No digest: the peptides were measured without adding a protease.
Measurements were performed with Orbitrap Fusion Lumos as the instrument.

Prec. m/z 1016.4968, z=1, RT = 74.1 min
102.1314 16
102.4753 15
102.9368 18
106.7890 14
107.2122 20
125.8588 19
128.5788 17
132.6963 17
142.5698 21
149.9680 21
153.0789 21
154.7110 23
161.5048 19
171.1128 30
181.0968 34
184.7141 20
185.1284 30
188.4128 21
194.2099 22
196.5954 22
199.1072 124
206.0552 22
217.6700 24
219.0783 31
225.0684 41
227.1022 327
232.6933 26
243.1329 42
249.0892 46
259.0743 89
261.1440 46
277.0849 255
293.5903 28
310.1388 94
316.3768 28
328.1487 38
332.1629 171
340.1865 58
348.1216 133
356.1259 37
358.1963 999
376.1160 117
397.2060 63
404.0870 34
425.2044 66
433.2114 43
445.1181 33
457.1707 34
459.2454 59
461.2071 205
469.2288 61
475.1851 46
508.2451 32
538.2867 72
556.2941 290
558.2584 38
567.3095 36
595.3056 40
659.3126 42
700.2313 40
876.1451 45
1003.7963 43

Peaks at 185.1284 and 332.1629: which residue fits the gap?
The separation is 147.0345, consistent with methionine (M) with oxidation at residue mass 147.0354.

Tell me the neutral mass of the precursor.
1015.490 Da, which is the difference m/z − 1.00728 multiplied by 1.

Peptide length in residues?
9 residues.

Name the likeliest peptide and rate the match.
LAM(ox)EPTPEL
Estimated probability: 0.99

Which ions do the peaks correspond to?
261.1440 y2; 358.1963 y3; 459.2454 y4; 556.2941 y5; 185.1284 b2; 332.1629 b3; 461.2071 b4; 558.2584 b5; 659.3126 b6; 243.1329 y2-H2O; 340.1865 y3-H2O; 538.2867 y5-H2O; 397.2060 b4-CH4SO; 595.3056 b6-CH4SO; 433.2114 a4; 171.1128 int. PT-CO; 181.0968 int. PT-H2O; 199.1072 int. PT; 219.0783 int. AM(ox); 227.1022 int. EP; 249.0892 int. M(ox)E-CO; 259.0743 int. M(ox)E-H2O; 277.0849 int. M(ox)E; 310.1388 int. EPT-H2O; 328.1487 int. EPT; 348.1216 int. AM(ox)E; 425.2044 int. EPTP; 475.1851 int. M(ox)EPT

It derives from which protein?
Lon protease homolog, mitochondrial (LONP1, P36776), residues 258 to 266.

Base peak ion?
m/z 358.1963 is y3: the last 3 residues (PEL), charge 1+.

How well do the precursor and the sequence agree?
The theoretical value, m/z 1016.4969, yields a relative error of -0.1 ppm.